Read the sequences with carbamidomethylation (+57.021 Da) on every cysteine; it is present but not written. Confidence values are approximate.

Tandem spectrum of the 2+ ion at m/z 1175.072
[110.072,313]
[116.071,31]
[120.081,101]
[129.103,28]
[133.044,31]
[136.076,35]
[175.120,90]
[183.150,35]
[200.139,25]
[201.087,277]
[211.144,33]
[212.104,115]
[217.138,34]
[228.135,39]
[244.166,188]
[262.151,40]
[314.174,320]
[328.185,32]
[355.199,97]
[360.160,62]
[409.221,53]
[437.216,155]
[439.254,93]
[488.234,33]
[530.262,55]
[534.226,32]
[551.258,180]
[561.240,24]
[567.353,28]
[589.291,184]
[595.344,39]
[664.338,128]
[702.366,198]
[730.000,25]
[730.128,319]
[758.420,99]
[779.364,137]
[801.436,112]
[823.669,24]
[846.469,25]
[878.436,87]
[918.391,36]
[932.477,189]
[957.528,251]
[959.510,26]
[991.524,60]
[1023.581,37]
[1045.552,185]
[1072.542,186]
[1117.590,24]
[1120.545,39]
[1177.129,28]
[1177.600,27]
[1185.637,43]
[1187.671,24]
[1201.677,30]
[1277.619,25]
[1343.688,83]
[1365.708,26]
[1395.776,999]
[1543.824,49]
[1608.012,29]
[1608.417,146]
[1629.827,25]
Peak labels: 244.166 is y2+, 488.234 is y4+, 589.291 is y5+, 702.366 is y6+, 801.436 is y7+, 957.528 is y9+, 1185.637 is y11+, 1395.776 is y13+, 201.087 is b2+, 314.174 is b3+, 129.103 is y1-H2O+, 355.199 is y3-H2O+, 183.150 is internal PL-CO, 211.144 is internal PL, 360.160 is internal LMD, 439.254 is internal PLLD, 595.344 is internal PLLDGV, 120.081 is imm F, 133.044 is imm C(cam)
Best candidate: AELMDCSFPLLDGVVITDEPK, 0.99
Mods: only the fixed ones | Explained intensity: 48% | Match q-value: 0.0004 | Taxon: Trypanosoma brucei | Neutral mass: 2348.129 Da | Order taken from the database: A1-E2, M4-F8, P9-L10, L11-D12, G13-V14, D18-E19, P20-K21

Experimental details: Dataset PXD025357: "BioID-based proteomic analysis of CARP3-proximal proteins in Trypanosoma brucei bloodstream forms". The sample was prepared from Trypanosoma brucei. The proteins were cleaved with trypsin. Analysis was carried out on Q Exactive. Peaks come from MaxQuant's processed lists, in which most multiply charged fragments are given as 1+.